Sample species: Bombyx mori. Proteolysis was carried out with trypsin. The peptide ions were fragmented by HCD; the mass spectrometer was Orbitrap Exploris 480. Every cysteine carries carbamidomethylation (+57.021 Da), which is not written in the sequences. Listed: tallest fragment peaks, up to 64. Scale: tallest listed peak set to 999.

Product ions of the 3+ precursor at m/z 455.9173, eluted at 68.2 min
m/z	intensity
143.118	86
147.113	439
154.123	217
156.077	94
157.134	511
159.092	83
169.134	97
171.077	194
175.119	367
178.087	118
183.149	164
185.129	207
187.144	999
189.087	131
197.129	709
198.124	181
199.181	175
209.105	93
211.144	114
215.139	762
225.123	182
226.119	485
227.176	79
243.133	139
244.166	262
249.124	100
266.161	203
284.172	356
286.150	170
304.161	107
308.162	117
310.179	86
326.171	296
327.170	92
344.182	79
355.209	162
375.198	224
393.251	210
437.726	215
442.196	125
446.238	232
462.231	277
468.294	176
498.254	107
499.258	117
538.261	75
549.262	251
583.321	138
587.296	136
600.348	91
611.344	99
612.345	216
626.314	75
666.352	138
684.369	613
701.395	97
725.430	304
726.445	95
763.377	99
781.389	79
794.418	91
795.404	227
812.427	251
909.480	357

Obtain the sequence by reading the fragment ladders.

Precursor m/z 455.9173, charge 3+, neutral mass 1364.730 Da.

y series, reading in from the C-terminus, initial value water plus a proton (19.018):
y1 147.113: +128.095 = K
y2 284.172: +137.059 = H
y3 355.209: +71.037 = A
y4 468.294: +113.085 = L/I
y5 583.321: +115.027 = D
y6 684.369: +101.048 = T
y7 812.427: +128.058 = Q
y8 909.480: +97.053 = P
MH+ minus the last y ion: 456.26 = a gap, left open

Starting from a proton (1.007), the b series reads from the N-terminus:
b2 243.133: +242.126 = a gap consistent with E + L/I, or K + N
b3 344.182: +101.049 = T

From b 344.182, y 909.480 and the neutral mass: 113.08 = L/I

These singly charged ions give only part of the sequence: [242.126 Da]TLPQTDLAHK. Any L could be I.

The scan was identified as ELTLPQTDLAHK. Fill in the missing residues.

EL accounts for the 242.126 gap (calc. 242.127).
The peptide's calculated mass is 1364.730 Da.

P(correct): 0.99
Fragment annotation:
147.11: y1
284.17: y2
355.21: y3
468.29: y4
583.32: y5
684.37: y6
812.43: y7
909.48: y8
243.13: b2
344.18: b3
266.16: y2-H2O
666.35: y6-H2O
794.42: y7-H2O
795.40: y7-NH3
446.24: y8-H2O 2+
225.12: b2-H2O
326.17: b3-H2O
215.14: a2
327.17: PQT internal
442.20: PQTD internal
626.31: PQTDLA internal